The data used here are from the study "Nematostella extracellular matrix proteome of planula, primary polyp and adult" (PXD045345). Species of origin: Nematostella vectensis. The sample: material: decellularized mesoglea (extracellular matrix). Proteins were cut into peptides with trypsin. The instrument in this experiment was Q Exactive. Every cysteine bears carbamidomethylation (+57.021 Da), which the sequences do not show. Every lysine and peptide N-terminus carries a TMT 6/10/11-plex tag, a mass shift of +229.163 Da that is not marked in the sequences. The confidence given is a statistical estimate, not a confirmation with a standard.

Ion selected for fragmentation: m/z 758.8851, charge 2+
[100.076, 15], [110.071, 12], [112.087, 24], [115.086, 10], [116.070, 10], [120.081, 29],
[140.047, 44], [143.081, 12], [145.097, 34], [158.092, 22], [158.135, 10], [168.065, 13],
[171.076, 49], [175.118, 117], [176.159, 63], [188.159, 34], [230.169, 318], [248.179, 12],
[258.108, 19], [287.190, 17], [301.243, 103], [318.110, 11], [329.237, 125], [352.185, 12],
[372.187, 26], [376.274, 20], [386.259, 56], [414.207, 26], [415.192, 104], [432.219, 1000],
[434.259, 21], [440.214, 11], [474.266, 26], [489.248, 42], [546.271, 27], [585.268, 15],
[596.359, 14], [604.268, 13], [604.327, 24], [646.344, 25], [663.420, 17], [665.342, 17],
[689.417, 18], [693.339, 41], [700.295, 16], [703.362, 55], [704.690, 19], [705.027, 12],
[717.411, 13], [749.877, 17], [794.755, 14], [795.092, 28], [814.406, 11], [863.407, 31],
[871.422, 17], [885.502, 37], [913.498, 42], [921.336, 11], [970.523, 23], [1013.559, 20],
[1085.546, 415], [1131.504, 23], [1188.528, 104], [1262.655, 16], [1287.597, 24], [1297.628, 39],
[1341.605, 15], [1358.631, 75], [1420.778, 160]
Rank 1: VGP[+15.9949]M[+15.9949]GPIGDP[+15.9949]GSR [moderate, 75%]
Explained peaks:
ion	m/z
Imm-R-NH3	112.087
int. GP[+15.9949]-CO	143.081
y1-NH3+	158.092
int. GP[+15.9949]	171.076
y1+	175.118
cleaved tag	230.169
int. P[+15.9949]GS	258.108
a1+	301.243
int. GP[+15.9949]M[+15.9949]	318.110
b1+	329.237
b2+	386.259
y4-H2O+	414.207
y4-NH3+	415.192
y4+	432.219
int. P[+15.9949]M[+15.9949]GPIG	585.268
y6+	604.268
b4+	646.344
b5+	703.362
parent-H2O++	749.877
y8+	814.406
y9+	871.422
a7+	885.502
b7+	913.498
b8+	970.523
b9+	1085.546
y11+	1131.504
y12+	1188.528